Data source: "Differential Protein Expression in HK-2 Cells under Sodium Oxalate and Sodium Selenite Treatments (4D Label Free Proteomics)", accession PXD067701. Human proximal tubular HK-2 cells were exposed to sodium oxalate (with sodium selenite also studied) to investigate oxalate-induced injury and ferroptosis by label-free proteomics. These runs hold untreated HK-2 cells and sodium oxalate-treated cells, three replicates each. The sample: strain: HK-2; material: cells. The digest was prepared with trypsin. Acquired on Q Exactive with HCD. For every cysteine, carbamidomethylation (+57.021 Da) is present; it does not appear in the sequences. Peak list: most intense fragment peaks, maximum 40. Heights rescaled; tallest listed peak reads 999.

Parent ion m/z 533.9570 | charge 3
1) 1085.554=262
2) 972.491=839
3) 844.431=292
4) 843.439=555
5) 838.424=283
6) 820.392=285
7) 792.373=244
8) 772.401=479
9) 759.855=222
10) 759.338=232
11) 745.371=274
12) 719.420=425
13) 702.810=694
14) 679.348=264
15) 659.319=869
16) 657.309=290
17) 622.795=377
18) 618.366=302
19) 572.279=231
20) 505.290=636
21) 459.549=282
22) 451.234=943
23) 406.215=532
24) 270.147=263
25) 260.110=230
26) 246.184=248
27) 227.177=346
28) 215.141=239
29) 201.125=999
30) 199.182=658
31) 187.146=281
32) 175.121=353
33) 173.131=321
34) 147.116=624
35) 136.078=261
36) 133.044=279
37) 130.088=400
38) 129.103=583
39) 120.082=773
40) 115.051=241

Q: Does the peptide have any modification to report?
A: No modification to report.

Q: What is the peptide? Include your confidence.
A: GGSSLLIEALSNSSHK
Reliability: firm, 99%

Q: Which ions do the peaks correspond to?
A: 659.319 is y6 | 972.491 is y9 | 147.116 is y1 | 129.103 is y1-H2O | 843.439 is y8 | 772.401 is y7 | 130.088 is y1-NH3 | 1085.554 is y10 | 115.051 is b2 | 572.279 is y5

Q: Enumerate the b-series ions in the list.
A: b2.

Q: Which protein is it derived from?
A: Translational activator of cytochrome c oxidase 1 (TACO1, Q9BSH4), residues 144 to 159.